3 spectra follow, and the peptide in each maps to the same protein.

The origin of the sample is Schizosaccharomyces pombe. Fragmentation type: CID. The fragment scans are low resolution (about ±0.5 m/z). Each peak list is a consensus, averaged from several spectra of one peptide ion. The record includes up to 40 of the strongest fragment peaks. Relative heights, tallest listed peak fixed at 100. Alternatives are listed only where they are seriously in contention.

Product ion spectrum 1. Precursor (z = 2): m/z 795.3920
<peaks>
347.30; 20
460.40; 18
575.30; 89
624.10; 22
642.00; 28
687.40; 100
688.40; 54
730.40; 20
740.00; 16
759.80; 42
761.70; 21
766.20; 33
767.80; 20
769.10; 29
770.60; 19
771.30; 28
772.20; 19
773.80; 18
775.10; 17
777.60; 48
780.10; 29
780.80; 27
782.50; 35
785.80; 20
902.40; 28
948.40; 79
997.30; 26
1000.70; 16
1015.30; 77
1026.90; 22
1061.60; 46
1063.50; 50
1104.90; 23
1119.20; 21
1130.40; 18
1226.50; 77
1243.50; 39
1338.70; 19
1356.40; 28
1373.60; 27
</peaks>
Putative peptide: SEM(ox)YDFLIDIISK (confidence 0.99)
Explained peaks:
m/z 687.40: y(11) 2+
m/z 575.30: y(5)
m/z 948.40: y(8)
m/z 1015.30: b(8)
m/z 1226.50: y(10)
m/z 1063.50: y(9)
m/z 1243.50: b(10)
m/z 642.00: b(5)
m/z 1356.40: b(11)
m/z 902.40: b(7)
m/z 771.30: b(6)-H2O
m/z 1373.60: y(11)
m/z 997.30: b(8)-H2O
m/z 624.10: b(5)-H2O
m/z 347.30: y(3)
m/z 460.40: y(4)
m/z 1130.40: b(9)

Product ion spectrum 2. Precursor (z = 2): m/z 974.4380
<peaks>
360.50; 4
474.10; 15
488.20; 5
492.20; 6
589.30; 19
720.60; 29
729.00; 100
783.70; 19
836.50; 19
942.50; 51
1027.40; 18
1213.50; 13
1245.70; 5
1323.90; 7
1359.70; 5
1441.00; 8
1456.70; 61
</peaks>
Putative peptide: LYSQPNAM(ox)M(ox)YQTQQGR (confidence 0.99)
Explained peaks:
m/z 729.00: y(12) 2+
m/z 1456.70: y(12)
m/z 836.50: y(14) 2+
m/z 589.30: y(5) or b(5)
m/z 1027.40: y(8)
m/z 474.10: b(4)-H2O
m/z 1213.50: b(10)-H2O
m/z 492.20: b(4)
m/z 488.20: y(4)
m/z 1245.70: y(10)
m/z 360.50: y(3)

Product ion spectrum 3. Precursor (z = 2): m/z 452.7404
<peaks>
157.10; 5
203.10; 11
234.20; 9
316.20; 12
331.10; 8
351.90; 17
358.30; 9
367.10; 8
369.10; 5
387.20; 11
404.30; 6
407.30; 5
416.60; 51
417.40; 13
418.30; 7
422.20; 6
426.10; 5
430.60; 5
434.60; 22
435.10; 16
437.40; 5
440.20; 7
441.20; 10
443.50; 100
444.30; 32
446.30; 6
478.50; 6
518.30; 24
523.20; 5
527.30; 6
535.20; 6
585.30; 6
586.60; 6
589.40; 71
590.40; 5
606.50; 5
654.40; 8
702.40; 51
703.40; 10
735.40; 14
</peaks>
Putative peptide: SDIANAVSK (confidence 0.99)
Explained peaks:
m/z 443.50: prec-H2O 2+
m/z 589.40: y(6)
m/z 702.40: y(7)
m/z 518.30: y(5)
m/z 351.90: y(7) 2+
m/z 316.20: b(3)
m/z 387.20: b(4)
m/z 203.10: b(2)
m/z 703.40: y(7) iso1
m/z 234.20: y(2)
m/z 654.40: b(7)-NH3
m/z 404.30: y(4)
m/z 590.40: y(6) iso1

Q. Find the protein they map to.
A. Transcriptional activator hap5 (hap5, P79007).

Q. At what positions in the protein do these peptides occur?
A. SDIANAVSK (167-175), SEMYDFLIDIISK (176-188), LYSQPNAMMYQTQQGR (376-391).

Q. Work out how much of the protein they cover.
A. 9% of the sequence (38 out of 415 residues).